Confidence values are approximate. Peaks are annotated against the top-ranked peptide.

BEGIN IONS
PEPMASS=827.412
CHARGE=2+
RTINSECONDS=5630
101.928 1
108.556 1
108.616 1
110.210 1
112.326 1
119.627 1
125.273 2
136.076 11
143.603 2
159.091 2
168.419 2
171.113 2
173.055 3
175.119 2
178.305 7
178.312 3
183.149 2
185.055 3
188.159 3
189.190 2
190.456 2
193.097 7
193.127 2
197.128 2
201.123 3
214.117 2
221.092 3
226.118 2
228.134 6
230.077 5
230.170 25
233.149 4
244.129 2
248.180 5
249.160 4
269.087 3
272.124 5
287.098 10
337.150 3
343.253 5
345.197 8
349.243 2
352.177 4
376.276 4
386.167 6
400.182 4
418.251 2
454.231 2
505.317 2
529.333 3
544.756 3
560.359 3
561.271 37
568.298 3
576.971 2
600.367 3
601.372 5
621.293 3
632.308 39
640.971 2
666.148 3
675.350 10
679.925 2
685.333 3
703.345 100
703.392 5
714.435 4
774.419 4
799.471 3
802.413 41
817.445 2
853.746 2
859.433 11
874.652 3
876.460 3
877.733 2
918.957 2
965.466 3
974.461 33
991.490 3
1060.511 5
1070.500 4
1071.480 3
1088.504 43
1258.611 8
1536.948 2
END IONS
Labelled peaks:
- imm. Y, 136.076
- internal-AV, 171.113
- internal-GD, 173.055
- internal-GY-CO, 193.097
- internal-GY, 221.092
- internal-NI, 228.134
- internal-DN, 230.077
- tag ion, 230.170
- y2, 233.149
- internal-VGD, 272.124
- internal-GDN, 287.098
- b1, 345.197
- internal-VGDN, 386.167
- internal-GDNI, 400.182
- a2, 418.251
- b3, 561.271
- b4, 632.308
- a5, 675.350
- b5-H2O, 685.333
- b5, 703.345
- a6, 774.419
- b6, 802.413
- b7, 859.433
- b8, 974.461
- a9, 1060.511
- b9-H2O, 1070.500
- b9-NH3, 1071.480
- b9, 1088.504
- b11, 1258.611
Possible sequences:
- (+229.16)-DTDAAVGDNIGYIT	99%
Molecular formula: C68[13C]4H113N16[15N]O27
Bonds covered: 10 of 13
From protein: Actin-related protein 2/3 complex subunit 2 (Arpc2, Q9CVB6)
Residues: 211-224
Protein's organism: Mus musculus
Observed mass: 1652.809 Da
Order taken from the database: T2-D3, I10-G11, I13-T14

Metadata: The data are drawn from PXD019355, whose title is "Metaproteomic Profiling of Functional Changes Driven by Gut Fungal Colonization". Origin (species): Mus musculus. The enzyme used for digestion was trypsin. Spectra were recorded on Orbitrap Fusion Lumos using HCD fragmentation.